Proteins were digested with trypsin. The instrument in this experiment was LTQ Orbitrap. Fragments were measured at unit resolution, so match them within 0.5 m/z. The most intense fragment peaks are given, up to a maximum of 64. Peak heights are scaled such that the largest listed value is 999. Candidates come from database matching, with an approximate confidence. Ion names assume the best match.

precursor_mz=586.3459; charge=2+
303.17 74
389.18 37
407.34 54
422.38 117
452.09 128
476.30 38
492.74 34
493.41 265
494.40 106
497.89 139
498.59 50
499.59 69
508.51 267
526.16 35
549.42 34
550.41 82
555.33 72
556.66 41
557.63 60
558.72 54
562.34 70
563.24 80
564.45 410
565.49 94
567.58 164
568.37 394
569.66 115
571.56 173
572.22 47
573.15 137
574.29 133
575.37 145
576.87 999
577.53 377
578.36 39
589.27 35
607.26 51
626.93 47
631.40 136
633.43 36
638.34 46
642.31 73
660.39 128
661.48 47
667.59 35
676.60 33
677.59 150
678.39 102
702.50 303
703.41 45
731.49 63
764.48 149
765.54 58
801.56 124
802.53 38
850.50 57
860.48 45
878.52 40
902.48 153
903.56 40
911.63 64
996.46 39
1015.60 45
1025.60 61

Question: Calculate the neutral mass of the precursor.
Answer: The value is 1170.677 Da, the product of (m/z − 1.00728) and 2.

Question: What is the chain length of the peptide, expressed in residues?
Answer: Length: 11 residues.

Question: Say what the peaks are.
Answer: y3 +IFK (407.34); y4 +S (494.40); y5 +H (631.40); y6 +A (702.50); y7 +V (801.56); y8 +T (902.48); y8++ (452.09); y9 +L (1015.60); y9++ (508.51); b9 (878.52); b10 +F (1025.60); y4-H2O (476.30); b7-H2O (660.39); b9-H2O (860.48); prec-H2O++ (576.87); b7-H2O M+1 (661.48); y6 M+1 (703.41); y7 M+1 (802.53); y8 M+1 (903.56)

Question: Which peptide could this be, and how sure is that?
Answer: GVLTVAHSIFK [99%]

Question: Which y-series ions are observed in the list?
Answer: y3, y4, y5, y6, y7, y8 and y9.

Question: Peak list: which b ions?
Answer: b9 and b10.

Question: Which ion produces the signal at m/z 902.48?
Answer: What appears at m/z 902.48 is y8, namely the last 8 residues (TVAHSIFK), charge 1+.